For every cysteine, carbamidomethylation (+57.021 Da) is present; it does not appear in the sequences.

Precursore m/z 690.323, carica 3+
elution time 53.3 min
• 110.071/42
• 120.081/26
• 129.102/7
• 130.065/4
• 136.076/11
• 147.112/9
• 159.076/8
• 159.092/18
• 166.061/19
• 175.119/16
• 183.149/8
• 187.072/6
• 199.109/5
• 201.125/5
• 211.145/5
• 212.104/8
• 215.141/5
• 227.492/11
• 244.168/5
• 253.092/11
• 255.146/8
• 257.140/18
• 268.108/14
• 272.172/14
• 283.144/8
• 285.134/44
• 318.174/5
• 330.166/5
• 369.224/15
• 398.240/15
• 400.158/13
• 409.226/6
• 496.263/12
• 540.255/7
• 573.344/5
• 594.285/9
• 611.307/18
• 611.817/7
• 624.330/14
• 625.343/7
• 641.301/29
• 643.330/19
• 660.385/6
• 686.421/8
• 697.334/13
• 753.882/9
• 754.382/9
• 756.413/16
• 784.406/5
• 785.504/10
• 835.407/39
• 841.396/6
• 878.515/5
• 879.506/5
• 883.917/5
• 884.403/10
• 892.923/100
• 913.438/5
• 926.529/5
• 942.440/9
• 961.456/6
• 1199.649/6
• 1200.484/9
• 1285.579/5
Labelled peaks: 175.12 is y1 | 272.17 is y2 | 409.23 is y3 | 496.26 is y4 | 643.33 is y5 | 756.41 is y6 | 926.53 is y8 | 1199.65 is y10 | 697.33 is y12^2+ | 753.88 is y13^2+ | 835.41 is y14^2+ | 892.92 is y15^2+ | 961.46 is y16^2+ | 641.30 is y16^3+ | 285.13 is b2 | 400.16 is b3 | 1200.48 is b10 | 255.15 is y2-NH3 | 883.92 is y15-H2O^2+ | 884.40 is y15-NH3^2+ | 257.14 is a2 | 253.09 is internal HD | 110.07 is Imm-H | 120.08 is Imm-F | 136.08 is Imm-Y | 159.09 is Imm-W | 754.38 is y13^2+ 13C
Peptide call: FHDYLGDSWGILFSHPR + a sodium ion in place of a proton (+21.982 Da) (site open)
Conf.: 90%
Not ruled out: none close
From protein: Peroxiredoxin-6 (PRDX6, O77834) | Location: 25-41 | Species: Bos taurus

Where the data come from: In terms of species, the sample is from Bos taurus. The sample: strain: Holstein; material: rumen epithelium. The protease here was trypsin. Instrument: Q Exactive HF, HCD.